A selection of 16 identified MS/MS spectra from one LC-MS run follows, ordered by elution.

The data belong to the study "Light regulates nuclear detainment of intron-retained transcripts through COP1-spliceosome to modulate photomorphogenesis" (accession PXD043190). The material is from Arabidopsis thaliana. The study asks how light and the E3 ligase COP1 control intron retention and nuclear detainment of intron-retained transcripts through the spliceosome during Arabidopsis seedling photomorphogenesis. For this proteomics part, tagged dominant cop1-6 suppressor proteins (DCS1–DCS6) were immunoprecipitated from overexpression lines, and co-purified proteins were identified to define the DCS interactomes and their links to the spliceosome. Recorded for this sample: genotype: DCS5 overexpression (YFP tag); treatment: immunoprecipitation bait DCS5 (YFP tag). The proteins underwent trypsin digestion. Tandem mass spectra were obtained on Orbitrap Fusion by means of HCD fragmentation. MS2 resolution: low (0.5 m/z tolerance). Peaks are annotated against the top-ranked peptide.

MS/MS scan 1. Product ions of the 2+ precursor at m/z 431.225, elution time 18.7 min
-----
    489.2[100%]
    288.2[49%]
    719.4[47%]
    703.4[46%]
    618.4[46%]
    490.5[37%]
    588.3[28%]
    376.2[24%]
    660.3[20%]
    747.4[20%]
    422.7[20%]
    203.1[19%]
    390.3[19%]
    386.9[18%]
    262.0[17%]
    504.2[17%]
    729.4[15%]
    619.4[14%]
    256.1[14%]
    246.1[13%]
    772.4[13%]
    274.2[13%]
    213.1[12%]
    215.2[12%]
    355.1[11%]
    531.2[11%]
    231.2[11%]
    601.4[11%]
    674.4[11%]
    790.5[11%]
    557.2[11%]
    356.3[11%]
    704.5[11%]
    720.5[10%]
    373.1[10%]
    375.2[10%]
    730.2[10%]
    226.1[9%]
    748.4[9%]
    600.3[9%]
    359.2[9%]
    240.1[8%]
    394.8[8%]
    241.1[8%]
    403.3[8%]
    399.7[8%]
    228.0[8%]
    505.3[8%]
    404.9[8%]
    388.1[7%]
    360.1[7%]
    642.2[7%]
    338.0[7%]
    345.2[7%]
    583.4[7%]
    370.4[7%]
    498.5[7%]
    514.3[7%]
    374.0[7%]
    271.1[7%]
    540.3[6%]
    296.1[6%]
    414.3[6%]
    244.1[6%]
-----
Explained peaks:
489.2 → y4
703.4 → y6
588.3 → y5
390.3 → y3
262.0 → y2
256.1 → b3-18
246.1 → a3
772.4 → y7-18
274.2 → b3
355.1 → b4-18
790.5 → y7
704.5 → y6 isotope
373.1 → b4
600.3 → b6
345.2 → a4
583.4 → b6-17
244.1 → y2-18
Peptide call: ASDVVQSR (0.99)

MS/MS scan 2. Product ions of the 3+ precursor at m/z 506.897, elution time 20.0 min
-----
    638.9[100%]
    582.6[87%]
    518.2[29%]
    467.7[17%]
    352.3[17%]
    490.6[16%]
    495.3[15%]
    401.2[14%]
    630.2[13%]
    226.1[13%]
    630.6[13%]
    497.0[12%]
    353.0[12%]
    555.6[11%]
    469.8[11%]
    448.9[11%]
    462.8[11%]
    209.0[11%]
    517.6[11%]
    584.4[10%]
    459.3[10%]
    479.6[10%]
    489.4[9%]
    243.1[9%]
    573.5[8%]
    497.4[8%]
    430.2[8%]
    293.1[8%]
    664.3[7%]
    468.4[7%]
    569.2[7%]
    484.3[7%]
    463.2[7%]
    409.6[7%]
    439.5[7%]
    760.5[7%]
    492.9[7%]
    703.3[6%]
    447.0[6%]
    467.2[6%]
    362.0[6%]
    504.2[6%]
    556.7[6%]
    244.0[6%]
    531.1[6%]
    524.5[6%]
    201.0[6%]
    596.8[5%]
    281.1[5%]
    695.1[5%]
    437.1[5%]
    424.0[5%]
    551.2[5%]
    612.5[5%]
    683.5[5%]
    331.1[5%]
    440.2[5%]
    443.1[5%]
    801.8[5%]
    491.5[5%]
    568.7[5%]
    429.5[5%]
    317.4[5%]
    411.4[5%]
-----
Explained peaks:
638.9 → y10^2+
582.6 → y9^2+
518.2 → y8^2+
352.3 → y5^2+
226.1 → b2-17
243.1 → b2
573.5 → y9-18^2+
331.1 → y2
Peptide call: NQIETDDNEERR (0.99)

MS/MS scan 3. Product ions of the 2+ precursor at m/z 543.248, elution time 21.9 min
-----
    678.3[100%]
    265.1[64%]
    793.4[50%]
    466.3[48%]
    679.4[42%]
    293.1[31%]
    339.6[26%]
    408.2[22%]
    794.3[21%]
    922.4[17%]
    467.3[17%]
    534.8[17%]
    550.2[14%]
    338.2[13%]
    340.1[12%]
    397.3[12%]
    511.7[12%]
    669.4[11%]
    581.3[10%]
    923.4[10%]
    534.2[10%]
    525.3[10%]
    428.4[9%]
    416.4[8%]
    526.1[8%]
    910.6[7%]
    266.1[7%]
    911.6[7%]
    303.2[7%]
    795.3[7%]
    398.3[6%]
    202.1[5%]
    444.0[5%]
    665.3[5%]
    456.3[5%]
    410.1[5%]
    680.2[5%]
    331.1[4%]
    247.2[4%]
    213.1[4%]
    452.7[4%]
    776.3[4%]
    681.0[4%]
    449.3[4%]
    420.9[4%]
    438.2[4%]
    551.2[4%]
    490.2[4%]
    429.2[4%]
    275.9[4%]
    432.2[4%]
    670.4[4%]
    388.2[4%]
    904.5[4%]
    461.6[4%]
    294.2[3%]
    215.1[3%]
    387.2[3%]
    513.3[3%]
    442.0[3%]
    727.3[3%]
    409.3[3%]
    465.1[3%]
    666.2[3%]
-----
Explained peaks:
678.3 → y5
265.1 → a2
793.4 → y6
466.3 → y3
679.4 → y5 isotope
293.1 → b2
339.6 → y5^2+
408.2 → b3
794.3 → y6 isotope
922.4 → y7
467.3 → y3 isotope
397.3 → y6^2+
581.3 → y4
923.4 → y7 isotope
534.2 → p-18^2+
303.2 → y2
776.3 → y6-17
449.3 → y3-17
409.3 → b3 isotope
Peptide call: YEDPDYRK (0.99)

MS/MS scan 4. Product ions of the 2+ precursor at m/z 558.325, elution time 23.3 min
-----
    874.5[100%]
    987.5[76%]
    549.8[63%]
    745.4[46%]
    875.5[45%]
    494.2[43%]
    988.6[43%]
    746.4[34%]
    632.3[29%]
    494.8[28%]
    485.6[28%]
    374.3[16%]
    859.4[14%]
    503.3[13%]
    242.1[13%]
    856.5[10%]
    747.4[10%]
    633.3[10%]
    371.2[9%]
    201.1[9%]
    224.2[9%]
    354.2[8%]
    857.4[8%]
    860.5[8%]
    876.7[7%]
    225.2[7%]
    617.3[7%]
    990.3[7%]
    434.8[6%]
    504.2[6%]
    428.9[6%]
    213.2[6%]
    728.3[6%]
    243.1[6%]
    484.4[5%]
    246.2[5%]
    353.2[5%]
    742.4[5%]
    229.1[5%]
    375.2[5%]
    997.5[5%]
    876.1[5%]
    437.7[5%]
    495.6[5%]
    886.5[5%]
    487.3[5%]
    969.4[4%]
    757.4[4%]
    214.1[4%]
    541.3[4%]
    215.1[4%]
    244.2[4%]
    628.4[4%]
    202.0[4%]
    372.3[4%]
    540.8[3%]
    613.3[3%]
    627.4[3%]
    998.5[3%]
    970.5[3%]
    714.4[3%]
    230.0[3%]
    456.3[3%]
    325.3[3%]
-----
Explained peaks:
874.5 → y7
987.5 → y8
745.4 → y6
875.5 → y7 isotope
494.2 → y8^2+
988.6 → y8 isotope
632.3 → y5
374.3 → y3
503.3 → y4
242.1 → b2
856.5 → y7-18
633.3 → y5 isotope
371.2 → b3
224.2 → b2-18
354.2 → b3-17
484.4 → b4
353.2 → b3-18
742.4 → b6
375.2 → y3 isotope
437.7 → y7^2+
613.3 → b5
714.4 → a6
456.3 → a4
Peptide call: KLELEEARK (0.99)

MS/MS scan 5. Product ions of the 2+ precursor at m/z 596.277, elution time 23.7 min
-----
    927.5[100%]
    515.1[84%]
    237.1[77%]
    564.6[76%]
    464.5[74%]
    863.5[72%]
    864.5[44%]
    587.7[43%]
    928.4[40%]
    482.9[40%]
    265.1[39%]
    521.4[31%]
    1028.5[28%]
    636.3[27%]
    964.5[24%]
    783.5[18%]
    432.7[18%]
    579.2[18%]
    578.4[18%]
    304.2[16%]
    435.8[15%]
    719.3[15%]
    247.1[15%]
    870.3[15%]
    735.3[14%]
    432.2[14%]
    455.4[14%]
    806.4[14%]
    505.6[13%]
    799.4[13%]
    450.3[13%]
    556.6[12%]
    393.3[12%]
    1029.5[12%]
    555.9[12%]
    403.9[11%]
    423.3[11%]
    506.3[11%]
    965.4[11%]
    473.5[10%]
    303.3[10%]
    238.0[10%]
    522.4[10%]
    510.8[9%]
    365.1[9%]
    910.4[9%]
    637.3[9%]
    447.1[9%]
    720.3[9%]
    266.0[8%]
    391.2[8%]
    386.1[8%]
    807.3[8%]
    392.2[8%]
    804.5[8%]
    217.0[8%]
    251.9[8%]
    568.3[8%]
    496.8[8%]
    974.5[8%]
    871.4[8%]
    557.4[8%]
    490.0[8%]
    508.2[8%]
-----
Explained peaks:
927.5 → y8
515.1 → y9^2+
237.1 → a2
464.5 → y8^2+
587.7 → p-18^2+
928.4 → y8 isotope
265.1 → b2
521.4 → y4
1028.5 → y9
636.3 → y5
783.5 → y6
304.2 → b3-18
435.8 → y7^2+
247.1 → b2-18
870.3 → y7
450.3 → y3
1029.5 → y9 isotope
303.3 → y2
522.4 → y4 isotope
910.4 → y8-17
637.3 → y5 isotope
391.2 → b4-18
Peptide call: YTGSM[Oxidation]DAFRK (0.99)

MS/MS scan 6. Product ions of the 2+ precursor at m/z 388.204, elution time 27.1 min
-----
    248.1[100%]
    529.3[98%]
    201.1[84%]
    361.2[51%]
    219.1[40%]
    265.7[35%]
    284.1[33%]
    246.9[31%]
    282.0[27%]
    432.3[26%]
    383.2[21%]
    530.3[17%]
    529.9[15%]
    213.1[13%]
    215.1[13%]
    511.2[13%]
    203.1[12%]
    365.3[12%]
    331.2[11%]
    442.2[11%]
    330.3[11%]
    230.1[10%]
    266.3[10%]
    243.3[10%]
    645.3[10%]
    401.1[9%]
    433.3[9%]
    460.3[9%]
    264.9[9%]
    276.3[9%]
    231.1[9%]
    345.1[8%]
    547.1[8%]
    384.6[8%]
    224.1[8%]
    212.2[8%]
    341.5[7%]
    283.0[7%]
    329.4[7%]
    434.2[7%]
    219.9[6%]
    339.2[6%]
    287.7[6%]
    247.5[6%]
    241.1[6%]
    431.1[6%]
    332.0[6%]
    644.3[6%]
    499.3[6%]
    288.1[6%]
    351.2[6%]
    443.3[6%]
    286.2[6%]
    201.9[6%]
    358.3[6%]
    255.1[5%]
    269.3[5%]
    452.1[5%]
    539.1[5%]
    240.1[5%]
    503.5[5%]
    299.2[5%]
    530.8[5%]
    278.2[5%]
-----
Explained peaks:
248.1 → y2
529.3 → y5
361.2 → y3
219.1 → a2
265.7 → y5^2+
246.9 → b2
432.3 → y4
230.1 → y2-18
433.3 → y4 isotope
644.3 → y6
Peptide call: MDPAITK (0.95)

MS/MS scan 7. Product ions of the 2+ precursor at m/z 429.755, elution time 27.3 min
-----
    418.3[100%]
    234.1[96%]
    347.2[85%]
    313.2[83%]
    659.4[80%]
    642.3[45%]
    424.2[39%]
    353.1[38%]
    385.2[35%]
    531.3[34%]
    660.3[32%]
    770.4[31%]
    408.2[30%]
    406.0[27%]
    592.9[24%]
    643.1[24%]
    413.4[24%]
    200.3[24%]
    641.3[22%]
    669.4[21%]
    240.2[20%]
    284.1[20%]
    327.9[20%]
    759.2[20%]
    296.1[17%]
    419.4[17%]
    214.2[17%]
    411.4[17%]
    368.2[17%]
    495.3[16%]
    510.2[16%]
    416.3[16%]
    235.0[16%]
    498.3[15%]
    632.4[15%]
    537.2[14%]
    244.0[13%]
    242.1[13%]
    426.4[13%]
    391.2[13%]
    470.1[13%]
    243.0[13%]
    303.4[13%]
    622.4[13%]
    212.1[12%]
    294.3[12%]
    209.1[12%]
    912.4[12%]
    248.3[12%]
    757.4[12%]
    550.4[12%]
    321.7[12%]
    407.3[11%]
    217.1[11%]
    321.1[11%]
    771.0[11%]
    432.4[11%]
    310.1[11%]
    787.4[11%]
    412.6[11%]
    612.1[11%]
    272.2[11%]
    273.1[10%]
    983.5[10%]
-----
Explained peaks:
418.3 → y4
234.1 → y2
347.2 → y3
659.4 → y6
642.3 → y6-17
424.2 → b4-17
531.3 → y5
660.3 → y6 isotope
770.4 → y7-17
419.4 → y4 isotope
217.1 → y2-17
310.1 → b3-18
787.4 → y7
Peptide call: AQQIAISK (0.99)

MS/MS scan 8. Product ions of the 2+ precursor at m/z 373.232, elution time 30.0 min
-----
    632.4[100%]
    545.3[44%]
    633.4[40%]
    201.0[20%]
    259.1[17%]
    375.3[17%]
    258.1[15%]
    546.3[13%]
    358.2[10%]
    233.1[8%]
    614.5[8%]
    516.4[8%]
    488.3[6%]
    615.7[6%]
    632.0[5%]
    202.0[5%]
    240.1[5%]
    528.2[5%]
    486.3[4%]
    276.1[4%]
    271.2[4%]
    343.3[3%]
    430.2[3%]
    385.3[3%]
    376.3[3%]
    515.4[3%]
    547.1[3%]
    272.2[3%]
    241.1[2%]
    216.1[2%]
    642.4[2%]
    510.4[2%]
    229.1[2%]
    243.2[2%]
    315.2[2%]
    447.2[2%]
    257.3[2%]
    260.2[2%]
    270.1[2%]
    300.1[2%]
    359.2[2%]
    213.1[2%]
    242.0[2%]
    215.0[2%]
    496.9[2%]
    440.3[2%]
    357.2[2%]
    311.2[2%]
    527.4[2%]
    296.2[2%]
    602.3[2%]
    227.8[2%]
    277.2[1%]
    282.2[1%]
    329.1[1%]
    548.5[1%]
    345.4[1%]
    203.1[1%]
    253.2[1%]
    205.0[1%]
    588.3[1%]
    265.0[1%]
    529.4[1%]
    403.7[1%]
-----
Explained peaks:
632.4 → y6
545.3 → y5
633.4 → y6 isotope
201.0 → b2
259.1 → y2-17
375.3 → y3
258.1 → b3
546.3 → y5 isotope
358.2 → y3-17
488.3 → y4
240.1 → b3-18
528.2 → y5-17
276.1 → y2
376.3 → y3 isotope
359.2 → y3-17 isotope
529.4 → y5-17 isotope
Peptide call: ISGIVTR (0.98)

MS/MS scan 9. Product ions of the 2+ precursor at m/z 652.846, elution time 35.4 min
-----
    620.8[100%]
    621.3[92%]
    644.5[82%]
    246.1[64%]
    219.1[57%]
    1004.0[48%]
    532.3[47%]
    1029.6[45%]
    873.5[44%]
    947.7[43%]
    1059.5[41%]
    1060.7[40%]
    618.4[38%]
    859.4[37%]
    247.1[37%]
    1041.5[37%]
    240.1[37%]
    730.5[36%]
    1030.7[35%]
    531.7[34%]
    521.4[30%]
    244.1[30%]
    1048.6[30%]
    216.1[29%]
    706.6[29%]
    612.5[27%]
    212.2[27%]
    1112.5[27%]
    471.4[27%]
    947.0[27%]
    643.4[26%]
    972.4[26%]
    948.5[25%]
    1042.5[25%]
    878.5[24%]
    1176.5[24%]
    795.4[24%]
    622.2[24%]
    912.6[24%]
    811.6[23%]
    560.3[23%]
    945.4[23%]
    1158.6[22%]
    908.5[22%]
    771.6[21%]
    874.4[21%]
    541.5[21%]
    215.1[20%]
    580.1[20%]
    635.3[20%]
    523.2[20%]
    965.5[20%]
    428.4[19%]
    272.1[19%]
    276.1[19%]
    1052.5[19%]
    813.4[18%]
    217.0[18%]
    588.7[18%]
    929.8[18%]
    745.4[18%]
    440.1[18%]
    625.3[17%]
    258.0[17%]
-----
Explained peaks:
246.1 → y2
1029.6 → y10
1059.5 → b10
859.4 → y8
1041.5 → b10-18
730.5 → y7
1030.7 → y10 isotope
972.4 → y9
1176.5 → y11
560.3 → y5
945.4 → b9
1158.6 → b11
428.4 → b4-18
276.1 → b2
745.4 → b7
258.0 → b2-18
Peptide call: KM[Oxidation]GIEGIAENVK (0.99)

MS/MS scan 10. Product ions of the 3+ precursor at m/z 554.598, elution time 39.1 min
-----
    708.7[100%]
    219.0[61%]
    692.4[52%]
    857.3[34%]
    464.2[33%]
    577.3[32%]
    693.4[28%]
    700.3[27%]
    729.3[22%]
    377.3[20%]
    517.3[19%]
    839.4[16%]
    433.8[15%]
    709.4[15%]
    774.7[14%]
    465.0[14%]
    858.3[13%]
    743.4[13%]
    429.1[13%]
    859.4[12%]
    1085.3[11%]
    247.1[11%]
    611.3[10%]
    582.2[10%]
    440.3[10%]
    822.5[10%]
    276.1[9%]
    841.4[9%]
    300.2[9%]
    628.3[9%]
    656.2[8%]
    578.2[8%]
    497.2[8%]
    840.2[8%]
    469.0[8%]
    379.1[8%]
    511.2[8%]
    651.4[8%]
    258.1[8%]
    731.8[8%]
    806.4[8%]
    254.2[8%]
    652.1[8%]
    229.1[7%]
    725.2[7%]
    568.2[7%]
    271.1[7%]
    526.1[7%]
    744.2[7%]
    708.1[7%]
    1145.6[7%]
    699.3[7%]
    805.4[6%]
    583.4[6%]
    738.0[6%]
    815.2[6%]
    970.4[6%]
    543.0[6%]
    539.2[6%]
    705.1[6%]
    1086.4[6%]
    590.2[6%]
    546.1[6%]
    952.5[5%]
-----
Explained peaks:
708.7 → y12^2+
219.0 → a2
692.4 → y6
857.3 → b7
464.2 → y4
577.3 → y5
693.4 → y6 isotope
377.3 → y3
517.3 → b4
839.4 → b7-18
465.0 → y4 isotope
858.3 → b7 isotope
743.4 → b6
429.1 → b7^2+
1085.3 → b9
247.1 → b2
276.1 → y2
578.2 → y5 isotope
840.2 → b7-18 isotope
651.4 → y11^2+
258.1 → y2-18
229.1 → b2-18
744.2 → b6 isotope
1145.6 → y10
805.4 → y7
970.4 → b8
1086.4 → b9 isotope
952.5 → b8-18
Peptide call: DMNRPENLDLSTEK (0.99)

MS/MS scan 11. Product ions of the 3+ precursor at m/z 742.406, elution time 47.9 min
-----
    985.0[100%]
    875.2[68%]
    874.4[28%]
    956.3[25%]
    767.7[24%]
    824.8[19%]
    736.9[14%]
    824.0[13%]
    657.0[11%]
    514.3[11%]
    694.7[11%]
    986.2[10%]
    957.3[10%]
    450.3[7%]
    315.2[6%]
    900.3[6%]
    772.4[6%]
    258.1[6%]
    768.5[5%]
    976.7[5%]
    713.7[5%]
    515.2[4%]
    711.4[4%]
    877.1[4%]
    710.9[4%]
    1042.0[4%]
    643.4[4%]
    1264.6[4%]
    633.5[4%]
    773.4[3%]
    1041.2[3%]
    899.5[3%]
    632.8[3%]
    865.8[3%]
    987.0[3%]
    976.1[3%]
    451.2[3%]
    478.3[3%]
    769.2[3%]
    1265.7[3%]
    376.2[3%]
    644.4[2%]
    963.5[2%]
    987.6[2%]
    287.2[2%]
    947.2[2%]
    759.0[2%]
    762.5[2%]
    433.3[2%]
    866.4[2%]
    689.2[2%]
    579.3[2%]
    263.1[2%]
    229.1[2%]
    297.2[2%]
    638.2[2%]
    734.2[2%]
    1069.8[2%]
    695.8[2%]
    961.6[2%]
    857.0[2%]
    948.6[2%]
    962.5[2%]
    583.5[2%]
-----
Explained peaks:
985.0 → y18^2+
874.4 → y16^2+
956.3 → y17^2+
767.7 → y14^2+
824.0 → y15^2+
657.0 → y18^3+
514.3 → y5
694.7 → y19^3+
450.3 → a5
315.2 → b4
900.3 → y8
772.4 → y7
258.1 → b3
515.2 → y5 isotope
710.9 → y13^2+
643.4 → y6
1264.6 → y12
773.4 → y7 isotope
1041.2 → y19^2+
632.8 → y12^2+
478.3 → b5
1265.7 → y12 isotope
287.2 → a4
579.3 → b6
961.6 → b9
Peptide call: SGLGYTIIRPGPLKEEPGGQR (0.99)

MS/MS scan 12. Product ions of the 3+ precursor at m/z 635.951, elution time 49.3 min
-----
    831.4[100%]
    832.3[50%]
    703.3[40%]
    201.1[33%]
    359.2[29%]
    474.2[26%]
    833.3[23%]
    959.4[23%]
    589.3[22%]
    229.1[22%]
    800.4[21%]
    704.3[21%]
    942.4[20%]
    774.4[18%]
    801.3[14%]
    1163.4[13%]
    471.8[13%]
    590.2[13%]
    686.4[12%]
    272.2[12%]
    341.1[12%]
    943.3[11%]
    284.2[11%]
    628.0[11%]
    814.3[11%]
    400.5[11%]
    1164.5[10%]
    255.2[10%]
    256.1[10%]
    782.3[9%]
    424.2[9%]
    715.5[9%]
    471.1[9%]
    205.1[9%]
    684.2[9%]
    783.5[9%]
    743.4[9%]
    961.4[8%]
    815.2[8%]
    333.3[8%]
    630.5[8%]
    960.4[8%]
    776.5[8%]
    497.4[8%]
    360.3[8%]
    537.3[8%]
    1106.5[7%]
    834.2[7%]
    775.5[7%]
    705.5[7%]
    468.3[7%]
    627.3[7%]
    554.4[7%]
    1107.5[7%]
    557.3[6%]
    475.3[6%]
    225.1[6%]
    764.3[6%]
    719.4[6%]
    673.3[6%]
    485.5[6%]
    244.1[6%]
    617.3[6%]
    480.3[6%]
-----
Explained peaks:
831.4 → y8
832.3 → y8 isotope
703.3 → y6
201.1 → a2
359.2 → y3
474.2 → y4 or b9^2+
959.4 → y9
589.3 → y5
229.1 → b2
800.4 → b8
704.3 → y6 isotope
942.4 → y9-17
774.4 → y7
801.3 → b8 isotope
1163.4 → y11
272.2 → y2
341.1 → y3-18
943.3 → y9-17 isotope
814.3 → y8-17
1164.5 → y11 isotope
255.2 → y2-17
782.3 → b8-18
743.4 → b7
960.4 → y9 isotope
360.3 → y3 isotope
1106.5 → y10
775.5 → y7 isotope
1107.5 → y10 isotope
557.3 → b6
480.3 → y9^2+
Peptide call: VESSGPWGFQGANDDSPR (0.99)

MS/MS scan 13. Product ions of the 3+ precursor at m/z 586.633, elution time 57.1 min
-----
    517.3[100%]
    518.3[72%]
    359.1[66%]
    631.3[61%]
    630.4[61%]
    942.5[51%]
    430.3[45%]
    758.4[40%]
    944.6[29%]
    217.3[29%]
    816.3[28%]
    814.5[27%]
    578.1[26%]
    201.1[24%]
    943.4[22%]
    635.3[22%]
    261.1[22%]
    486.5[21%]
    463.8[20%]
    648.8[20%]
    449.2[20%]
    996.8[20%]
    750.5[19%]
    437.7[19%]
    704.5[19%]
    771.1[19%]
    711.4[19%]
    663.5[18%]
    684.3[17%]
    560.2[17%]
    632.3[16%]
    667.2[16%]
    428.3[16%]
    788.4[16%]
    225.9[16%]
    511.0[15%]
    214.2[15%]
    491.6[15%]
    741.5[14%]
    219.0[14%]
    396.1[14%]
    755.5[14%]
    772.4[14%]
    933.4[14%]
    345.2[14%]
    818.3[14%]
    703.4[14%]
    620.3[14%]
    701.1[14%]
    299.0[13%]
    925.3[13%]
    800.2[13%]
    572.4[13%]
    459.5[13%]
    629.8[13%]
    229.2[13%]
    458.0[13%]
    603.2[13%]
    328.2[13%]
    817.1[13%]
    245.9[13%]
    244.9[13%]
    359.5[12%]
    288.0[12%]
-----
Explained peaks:
517.3 → y5
359.1 → y3 or b3
630.4 → y6
942.5 → y9
430.3 → y4
758.4 → y7
816.3 → b7
943.4 → y9 isotope
684.3 → b6-17
572.4 → b5
817.1 → b7 isotope
245.9 → y2
Peptide call: LMNVNEDPSQLSAIAR (0.99)

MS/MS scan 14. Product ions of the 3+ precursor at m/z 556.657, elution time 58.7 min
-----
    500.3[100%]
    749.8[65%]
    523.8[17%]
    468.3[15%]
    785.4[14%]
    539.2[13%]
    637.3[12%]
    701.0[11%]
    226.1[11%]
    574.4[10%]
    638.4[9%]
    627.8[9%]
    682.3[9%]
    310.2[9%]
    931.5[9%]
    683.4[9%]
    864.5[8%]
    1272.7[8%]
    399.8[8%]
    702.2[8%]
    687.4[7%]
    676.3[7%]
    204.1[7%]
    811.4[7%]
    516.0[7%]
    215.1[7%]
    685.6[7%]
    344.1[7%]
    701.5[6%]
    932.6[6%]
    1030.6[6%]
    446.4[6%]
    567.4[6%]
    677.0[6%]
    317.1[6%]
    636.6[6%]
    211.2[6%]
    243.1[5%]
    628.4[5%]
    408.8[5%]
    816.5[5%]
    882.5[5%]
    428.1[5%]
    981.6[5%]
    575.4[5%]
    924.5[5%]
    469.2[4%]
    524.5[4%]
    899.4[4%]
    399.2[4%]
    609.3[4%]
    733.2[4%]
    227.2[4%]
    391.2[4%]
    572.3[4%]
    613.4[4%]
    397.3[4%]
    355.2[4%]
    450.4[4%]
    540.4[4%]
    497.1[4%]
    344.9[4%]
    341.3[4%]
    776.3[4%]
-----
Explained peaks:
500.3 → y13^3+
749.8 → y13^2+
523.8 → y14^3+
785.4 → y14^2+
539.2 → b10-18^2+ or b10-17^2+
637.3 → y11^2+
701.0 → y12^2+
574.4 → y5
627.8 → y11-18^2+
931.5 → y8
1272.7 → y11
687.4 → y6
676.3 → b12^2+
204.1 → y2
516.0 → y9^2+
932.6 → y8 isotope
1030.6 → y9
446.4 → y4
317.1 → y3
408.8 → y7^2+
816.5 → y7
981.6 → b9
575.4 → y5 isotope
572.3 → y10^2+
Peptide call: VAPKELVDELKEIGK (0.99)

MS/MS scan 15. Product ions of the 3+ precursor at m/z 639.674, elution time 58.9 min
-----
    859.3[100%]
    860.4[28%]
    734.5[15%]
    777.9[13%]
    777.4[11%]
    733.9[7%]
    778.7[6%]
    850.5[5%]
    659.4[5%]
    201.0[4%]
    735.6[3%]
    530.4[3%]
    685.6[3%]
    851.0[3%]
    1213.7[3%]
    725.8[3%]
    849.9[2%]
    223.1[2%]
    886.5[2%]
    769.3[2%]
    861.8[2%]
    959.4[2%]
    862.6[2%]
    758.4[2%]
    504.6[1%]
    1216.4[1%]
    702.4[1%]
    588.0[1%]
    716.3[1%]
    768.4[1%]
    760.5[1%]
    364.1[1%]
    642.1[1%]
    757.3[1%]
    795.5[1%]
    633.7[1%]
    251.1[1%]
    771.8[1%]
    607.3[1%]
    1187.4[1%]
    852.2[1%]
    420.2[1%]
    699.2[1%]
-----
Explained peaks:
859.3 → y14^2+
777.9 → y13^2+
733.9 → y12^2+
659.4 → y5
530.4 → y4
1213.7 → y10
849.9 → y14-18^2+
886.5 → y7
Peptide call: SIYSPRPTEQVEELLR (0.99)

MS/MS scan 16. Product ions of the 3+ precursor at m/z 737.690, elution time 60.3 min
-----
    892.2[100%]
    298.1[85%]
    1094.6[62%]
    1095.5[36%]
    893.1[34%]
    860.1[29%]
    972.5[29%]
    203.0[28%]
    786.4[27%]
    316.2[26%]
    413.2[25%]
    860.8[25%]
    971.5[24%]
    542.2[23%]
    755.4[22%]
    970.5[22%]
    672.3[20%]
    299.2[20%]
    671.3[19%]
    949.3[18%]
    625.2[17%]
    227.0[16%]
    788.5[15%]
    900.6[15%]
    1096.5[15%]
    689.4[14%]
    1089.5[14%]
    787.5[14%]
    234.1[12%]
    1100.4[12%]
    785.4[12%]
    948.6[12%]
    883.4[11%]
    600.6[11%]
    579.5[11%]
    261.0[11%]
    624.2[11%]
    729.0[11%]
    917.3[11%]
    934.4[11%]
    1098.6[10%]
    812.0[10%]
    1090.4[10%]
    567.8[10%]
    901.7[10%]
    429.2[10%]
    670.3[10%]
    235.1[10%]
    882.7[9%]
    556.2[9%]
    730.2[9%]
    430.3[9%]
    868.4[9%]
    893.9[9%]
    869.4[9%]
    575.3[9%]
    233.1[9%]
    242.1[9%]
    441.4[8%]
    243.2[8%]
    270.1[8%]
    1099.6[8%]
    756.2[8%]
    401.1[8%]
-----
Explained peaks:
892.2 → y15^2+
298.1 → b3-18
1094.6 → y9
1095.5 → y9 isotope
203.0 → b2
316.2 → b3
755.4 → y6
970.5 → b9
672.3 → b12^2+
948.6 → y16^2+
624.2 → y5
729.0 → b13^2+
429.2 → b4
868.4 → y7
756.2 → y6 isotope
Peptide call: TTILPAEDEM[Oxidation]PEIMDSFKK (0.90)